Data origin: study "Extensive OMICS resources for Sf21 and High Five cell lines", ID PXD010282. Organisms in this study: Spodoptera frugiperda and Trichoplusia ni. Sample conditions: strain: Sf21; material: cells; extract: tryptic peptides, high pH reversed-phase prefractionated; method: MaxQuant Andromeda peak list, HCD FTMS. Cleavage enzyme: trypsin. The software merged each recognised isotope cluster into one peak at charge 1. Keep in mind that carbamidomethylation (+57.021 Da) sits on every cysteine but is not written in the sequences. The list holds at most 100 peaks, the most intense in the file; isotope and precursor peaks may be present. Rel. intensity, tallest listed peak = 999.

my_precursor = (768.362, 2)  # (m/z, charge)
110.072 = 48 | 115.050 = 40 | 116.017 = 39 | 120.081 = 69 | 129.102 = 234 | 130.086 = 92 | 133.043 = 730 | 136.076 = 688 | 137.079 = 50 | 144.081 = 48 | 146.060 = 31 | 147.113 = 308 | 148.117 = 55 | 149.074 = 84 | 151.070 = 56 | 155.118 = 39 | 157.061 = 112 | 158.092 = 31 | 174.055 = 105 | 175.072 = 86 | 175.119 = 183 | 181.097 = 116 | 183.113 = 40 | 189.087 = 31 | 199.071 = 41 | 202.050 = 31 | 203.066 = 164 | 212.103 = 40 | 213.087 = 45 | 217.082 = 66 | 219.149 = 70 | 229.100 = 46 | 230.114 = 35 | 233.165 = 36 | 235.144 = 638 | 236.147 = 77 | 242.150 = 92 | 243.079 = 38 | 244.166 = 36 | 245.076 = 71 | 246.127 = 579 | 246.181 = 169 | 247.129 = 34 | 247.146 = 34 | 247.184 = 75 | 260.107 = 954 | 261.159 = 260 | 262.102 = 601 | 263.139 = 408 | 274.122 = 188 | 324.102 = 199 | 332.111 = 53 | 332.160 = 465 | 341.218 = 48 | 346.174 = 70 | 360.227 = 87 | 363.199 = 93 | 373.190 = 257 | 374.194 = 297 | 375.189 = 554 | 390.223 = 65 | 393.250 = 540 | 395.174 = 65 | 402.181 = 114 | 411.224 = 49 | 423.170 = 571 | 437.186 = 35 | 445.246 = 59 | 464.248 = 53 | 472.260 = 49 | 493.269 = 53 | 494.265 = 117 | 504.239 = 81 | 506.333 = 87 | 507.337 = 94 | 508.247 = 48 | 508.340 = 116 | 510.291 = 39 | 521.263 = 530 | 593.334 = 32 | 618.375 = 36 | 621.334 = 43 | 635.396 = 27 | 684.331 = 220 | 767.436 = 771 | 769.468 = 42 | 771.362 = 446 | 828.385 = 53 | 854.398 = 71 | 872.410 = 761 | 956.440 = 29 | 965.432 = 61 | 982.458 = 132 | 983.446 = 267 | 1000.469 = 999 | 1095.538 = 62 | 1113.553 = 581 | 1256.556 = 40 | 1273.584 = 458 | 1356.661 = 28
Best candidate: VYCIQTSYGTSTR
Chance of being right: 99%
Modifications: only the fixed ones; Formula: C65H102N18O23S; Calculated mass: 1534.7086 Da; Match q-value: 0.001; Order not fixed by the main ion series: V1-Y2, S11-T12
Annotated peaks:
  1000.469 y9
  872.410 y8
  133.043 C(cam) immonium
  136.076 Y immonium
  235.144 a2
  1113.553 y10
  246.127 int CI-CO
  423.170 b3
  521.263 y5
  1273.584 y11
  771.362 y7
  263.139 b2
  983.446 y9-NH3
  684.331 y6
  324.102 int YC
  274.122 int CI
  175.119 y1
  982.458 y9-H2O
  402.181 int CIQ
  363.199 y3
  242.150 int IQ
  504.239 y5-NH3
  236.147 a2 iso1
  854.398 y8-H2O
  346.174 y3-NH3
  395.174 a3
  1095.538 y10-H2O
  464.248 y4
  137.079 Y immonium iso1
  212.103 int QT-H2O
  1256.556 y11-NH3
  437.186 int YCI
  230.114 int QT
  247.129 int CI-CO iso1
  189.087 int TS
  158.092 y1-NH3